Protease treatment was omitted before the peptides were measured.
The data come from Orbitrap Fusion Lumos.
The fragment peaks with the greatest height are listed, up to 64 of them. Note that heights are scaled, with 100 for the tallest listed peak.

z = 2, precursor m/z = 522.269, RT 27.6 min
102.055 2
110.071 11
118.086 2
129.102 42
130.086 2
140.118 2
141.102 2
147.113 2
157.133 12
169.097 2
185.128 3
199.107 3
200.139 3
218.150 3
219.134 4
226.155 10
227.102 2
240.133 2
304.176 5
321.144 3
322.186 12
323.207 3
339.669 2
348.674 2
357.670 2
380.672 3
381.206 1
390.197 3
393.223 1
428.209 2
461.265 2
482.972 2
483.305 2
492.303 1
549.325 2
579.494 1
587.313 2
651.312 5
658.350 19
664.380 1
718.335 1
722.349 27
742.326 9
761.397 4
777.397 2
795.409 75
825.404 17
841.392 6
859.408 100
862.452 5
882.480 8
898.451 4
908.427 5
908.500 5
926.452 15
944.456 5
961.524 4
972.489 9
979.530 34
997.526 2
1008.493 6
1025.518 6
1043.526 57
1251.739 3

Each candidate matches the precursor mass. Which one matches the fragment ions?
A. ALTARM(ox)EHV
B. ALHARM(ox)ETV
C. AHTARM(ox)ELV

ALHARM(ox)ETV, choice B.

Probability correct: 0.99
Ions assigned:
* 859.408 = y7
* 795.409 = y7-CH4SO
* 1043.526 = precursor
* 722.349 = y6
* 658.350 = y6-CH4SO
* 825.404 = b7
* 926.452 = b8
* 157.133 = a2
* 322.186 = b3
* 110.071 = immonium H
* 972.489 = y8
* 841.392 = y7-H2O
* 862.452 = b8-CH4SO
* 304.176 = b3-H2O
* 651.312 = y5
* 898.451 = a8
* 219.134 = y2
* 185.128 = b2
* 102.055 = immonium E
* 587.313 = y5-CH4SO
* 549.325 = b5
* 118.086 = y1
* 393.223 = b4